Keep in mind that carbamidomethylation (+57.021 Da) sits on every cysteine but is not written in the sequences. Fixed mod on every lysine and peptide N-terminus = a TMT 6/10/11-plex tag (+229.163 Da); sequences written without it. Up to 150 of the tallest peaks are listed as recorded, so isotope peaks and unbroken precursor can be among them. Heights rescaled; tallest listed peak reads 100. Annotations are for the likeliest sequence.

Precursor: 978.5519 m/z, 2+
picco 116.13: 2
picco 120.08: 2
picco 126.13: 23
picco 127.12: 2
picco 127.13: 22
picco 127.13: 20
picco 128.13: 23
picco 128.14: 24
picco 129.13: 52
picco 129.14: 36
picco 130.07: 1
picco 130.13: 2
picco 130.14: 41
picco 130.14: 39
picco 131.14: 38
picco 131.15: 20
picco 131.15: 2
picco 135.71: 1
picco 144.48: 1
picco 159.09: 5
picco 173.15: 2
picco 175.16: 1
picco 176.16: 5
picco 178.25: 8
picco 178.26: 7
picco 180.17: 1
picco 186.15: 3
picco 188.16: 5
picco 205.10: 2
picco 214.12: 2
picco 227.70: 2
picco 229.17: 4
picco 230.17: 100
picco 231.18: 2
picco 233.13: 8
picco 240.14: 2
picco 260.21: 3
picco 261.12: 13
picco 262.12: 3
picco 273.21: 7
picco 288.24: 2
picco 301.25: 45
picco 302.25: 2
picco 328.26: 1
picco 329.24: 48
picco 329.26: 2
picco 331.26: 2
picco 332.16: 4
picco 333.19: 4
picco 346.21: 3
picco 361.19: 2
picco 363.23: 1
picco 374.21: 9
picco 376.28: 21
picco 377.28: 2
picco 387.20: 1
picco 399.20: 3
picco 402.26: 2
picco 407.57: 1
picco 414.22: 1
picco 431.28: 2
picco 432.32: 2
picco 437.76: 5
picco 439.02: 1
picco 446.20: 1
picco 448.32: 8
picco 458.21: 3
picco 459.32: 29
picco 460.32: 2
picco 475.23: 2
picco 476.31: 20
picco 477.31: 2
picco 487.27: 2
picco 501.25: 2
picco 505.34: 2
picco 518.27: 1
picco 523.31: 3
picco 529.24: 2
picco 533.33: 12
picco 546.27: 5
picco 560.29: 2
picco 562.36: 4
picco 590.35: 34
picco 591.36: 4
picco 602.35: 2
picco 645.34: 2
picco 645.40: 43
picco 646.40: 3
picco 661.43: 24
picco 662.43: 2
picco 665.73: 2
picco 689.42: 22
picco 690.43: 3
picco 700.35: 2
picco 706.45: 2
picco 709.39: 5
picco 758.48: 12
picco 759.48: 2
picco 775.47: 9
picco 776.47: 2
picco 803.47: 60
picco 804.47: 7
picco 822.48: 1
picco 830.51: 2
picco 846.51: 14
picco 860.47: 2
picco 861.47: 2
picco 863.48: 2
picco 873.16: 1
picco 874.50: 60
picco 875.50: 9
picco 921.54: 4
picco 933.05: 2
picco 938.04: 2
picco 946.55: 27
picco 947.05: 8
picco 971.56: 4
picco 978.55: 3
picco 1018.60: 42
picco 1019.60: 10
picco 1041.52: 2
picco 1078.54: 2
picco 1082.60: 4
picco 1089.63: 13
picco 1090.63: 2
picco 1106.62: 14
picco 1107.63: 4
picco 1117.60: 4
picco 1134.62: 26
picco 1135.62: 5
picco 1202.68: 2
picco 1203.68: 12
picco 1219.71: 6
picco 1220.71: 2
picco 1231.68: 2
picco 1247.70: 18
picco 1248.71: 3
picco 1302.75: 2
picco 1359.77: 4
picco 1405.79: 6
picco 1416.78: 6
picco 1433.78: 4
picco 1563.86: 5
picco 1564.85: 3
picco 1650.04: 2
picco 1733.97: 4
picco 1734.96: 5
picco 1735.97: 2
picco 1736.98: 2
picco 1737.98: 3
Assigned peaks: y1 +K at 376.28, y2 +M(ox) at 523.31, y3 +W at 709.39, y4 +I at 822.48, y6 +PY at 1082.60, b1 +V at 329.24, b2 +F at 476.31, b3 +G at 533.33, b4 +G at 590.35, b5 +V at 689.42, b6 +N at 803.47, b7 +A at 874.50, b8 +P at 971.56, b9 +Y at 1134.62, b10 +I at 1247.70, b11 +W at 1433.78, y2-CH4SO at 459.32, y3-CH4SO at 645.40, y4-CH4SO at 758.48, y4-H2O at 804.47, y5-CH4SO at 921.54, y6-CH4SO at 1018.60, y7-CH4SO at 1089.63, y8-CH4SO at 1203.68, y9-CH4SO at 1302.75, y10-CH4SO at 1359.77, y12-CH4SO at 1563.86, b9-NH3 at 1117.60, a1 at 301.25, a2 at 448.32, a3 at 505.34, a4 at 562.36, a5 at 661.43, a6 at 775.47, a7 at 846.51, a9 at 1106.62, a10 at 1219.71, a11 at 1405.79, parent-CH4SO(2+) at 946.55, parent(2+) at 978.55, int(FG) at 205.10, int(VN) at 214.12, int(PY-CO) at 233.13, int(PY) at 261.12, int(FGG) at 262.12, int(APY) at 332.16, int(FGGV) at 361.19, int(PYI) at 374.21, int(NAPY) at 446.20, int(PYIW) at 560.29, imm(F) at 120.08, imm(W) at 159.09, tag ion at 230.17, tag reporter at 126.13, tag reporter at 127.12, tag reporter at 127.13, tag reporter at 127.13, tag reporter at 128.13, tag reporter at 128.14, tag reporter at 129.13, tag reporter at 129.14, tag reporter at 130.13, tag reporter at 130.14, tag reporter at 130.14, tag reporter at 131.14, tag reporter at 131.15, tag reporter at 131.15, tag ion 13C at 231.18, a1 13C at 302.25, y1 13C at 377.28, y2-CH4SO 13C at 460.32, b2 13C at 477.31, b4 13C at 591.36, y3-CH4SO 13C at 646.40, a5 13C at 662.43, b5 13C at 690.43, y4-CH4SO 13C at 759.48, a6 13C at 776.47, b7 13C at 875.50, parent-CH4SO(2+) 13C at 947.05, y6-CH4SO 13C at 1019.60, y7-CH4SO 13C at 1090.63, a9 13C at 1107.63, b9 13C at 1135.62, a10 13C at 1220.71, b10 13C at 1248.71, y12-CH4SO 13C at 1564.85
Top candidate: VFGGVNAPYIWM(ox)K, secure, 99%
PTMs: oxidation on M12
Chemical formula: C88[13C]8H144N18[15N]2O21S
Mass error: +7.5 ppm
Backbone bonds with an ion: 12 of 12
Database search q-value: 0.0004
Protein: LL-diaminopimelate aminotransferase (dapL, Q18T09)
Position in protein: 340-352
Species: Desulfitobacterium hafniense
Measured neutral mass: 1955.089 Da
Residues the ladder does not order: none

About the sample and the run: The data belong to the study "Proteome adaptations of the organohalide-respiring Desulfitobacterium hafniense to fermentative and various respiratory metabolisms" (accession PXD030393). Taxonomy: Desulfitobacterium hafniense DCB-2. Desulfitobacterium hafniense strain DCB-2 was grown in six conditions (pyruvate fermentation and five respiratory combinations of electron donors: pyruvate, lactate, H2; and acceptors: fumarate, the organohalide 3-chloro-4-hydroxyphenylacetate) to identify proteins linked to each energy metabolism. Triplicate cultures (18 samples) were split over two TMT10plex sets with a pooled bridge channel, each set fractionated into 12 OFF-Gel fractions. The sample: strain: DCB-2; material: cells; extract: OFF-Gel peptide fraction; fraction: 12. Peptides were generated by digestion with trypsin. Data were collected with HCD fragmentation on Orbitrap Fusion Lumos.